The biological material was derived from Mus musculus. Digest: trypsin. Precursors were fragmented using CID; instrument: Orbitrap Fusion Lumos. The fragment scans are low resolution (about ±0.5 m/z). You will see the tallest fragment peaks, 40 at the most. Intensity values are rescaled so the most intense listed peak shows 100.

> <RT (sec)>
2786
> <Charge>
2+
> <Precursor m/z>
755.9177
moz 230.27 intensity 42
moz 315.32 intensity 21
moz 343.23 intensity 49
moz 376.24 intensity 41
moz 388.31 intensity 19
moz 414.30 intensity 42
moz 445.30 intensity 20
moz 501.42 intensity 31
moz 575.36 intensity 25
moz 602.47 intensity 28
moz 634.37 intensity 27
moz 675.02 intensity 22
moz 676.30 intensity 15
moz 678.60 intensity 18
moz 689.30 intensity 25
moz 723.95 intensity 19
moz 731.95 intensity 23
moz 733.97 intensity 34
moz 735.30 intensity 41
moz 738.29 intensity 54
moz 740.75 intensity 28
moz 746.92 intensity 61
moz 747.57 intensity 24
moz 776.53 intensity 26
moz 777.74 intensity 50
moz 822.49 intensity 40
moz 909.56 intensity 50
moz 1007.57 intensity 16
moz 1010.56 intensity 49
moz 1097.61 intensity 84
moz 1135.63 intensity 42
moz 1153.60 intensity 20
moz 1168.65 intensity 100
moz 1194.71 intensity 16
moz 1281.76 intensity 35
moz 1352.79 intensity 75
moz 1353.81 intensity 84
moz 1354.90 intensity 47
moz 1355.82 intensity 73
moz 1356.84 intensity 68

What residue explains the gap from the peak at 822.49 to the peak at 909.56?
It works out to 87.07, which fits serine (S) (residue mass 87.03).

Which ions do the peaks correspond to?
376.24 (y1); 575.36 (y3); 735.30 (y4); 822.49 (y5); 909.56 (y6); 1010.56 (y7); 1097.61 (y8); 1168.65 (y9); 343.23 (b1); 414.30 (b2); 501.42 (b3); 602.47 (b4); 776.53 (b6); 1007.57 (b8); 1135.63 (b9); 315.32 (a1); 746.92 (p-18^2+)

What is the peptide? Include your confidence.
{"[+229.1629]-LASTSSC[+57.0215]AQK[+229.1629]": "secure, 99%"}

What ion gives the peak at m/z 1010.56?
m/z 1010.56 is y7: the last 7 residues (TSSCAQK), charge 1+.